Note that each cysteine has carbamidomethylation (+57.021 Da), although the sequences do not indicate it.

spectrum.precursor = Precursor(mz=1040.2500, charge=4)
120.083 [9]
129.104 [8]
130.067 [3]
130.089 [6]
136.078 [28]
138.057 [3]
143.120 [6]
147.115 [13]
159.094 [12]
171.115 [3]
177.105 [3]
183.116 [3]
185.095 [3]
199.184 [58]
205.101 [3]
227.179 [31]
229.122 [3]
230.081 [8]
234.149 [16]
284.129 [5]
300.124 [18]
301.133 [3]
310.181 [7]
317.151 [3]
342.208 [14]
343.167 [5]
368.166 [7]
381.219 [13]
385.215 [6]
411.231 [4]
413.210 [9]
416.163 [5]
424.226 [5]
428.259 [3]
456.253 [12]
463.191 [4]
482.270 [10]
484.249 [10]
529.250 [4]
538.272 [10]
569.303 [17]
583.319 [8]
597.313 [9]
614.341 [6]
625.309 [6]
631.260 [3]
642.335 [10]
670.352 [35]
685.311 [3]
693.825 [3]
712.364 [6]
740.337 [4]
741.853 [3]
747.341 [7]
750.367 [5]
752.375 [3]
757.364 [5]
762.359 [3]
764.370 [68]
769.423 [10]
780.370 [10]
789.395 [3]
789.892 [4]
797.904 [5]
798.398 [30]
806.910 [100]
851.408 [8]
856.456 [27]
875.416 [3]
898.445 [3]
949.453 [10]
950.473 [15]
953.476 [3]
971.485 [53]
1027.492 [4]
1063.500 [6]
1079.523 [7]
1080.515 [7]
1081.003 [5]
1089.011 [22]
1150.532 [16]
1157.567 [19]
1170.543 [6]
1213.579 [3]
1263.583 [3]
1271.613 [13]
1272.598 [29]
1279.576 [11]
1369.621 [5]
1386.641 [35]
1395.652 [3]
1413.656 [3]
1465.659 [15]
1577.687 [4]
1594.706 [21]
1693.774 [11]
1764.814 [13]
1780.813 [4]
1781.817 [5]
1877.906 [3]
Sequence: ELTKNQVSLTCLVKGFYPSDIAVEWESNGQPENNYK (very likely)
Modified residues: only the fixed ones
Intensity explained: 37%
Bonds covered: 17 of 35
Order not fixed by the main ion series: E1-K14, G15-F16, P18-D20, G29-Q30, P31-E32
Peaks accounted for:
764.370 y6
1272.598 y22^2
136.078 imm. Y
1089.011 y19^2
1594.706 y13
300.124 int(PSD)
569.303 b5-NH3
1150.532 y10
1465.659 y12
1764.814 y15
147.115 y1
159.094 imm. W
1279.576 y11
1693.774 y14
484.249 int(PSDIA)
538.272 y4
949.453 y8
413.210 int(PSDI)
120.083 imm. F
583.319 int(PSDIAV)
129.104 y1-H2O
747.341 y6-NH3
310.181 y2
368.166 int(GFY)
1063.500 y9
1170.543 y20^2
130.089 y1-NH3
424.226 y3
1577.687 y13-NH3
463.191 int(YPSD)
1877.906 y16
1263.583 y22-H2O^2
428.259 int(QVSL)

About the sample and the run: Biological source: Homo sapiens. Conditions of this sample: material: blood plasma; clinical group: obesity; extract: undepleted plasma digest. MS/MS fragmentation: HCD.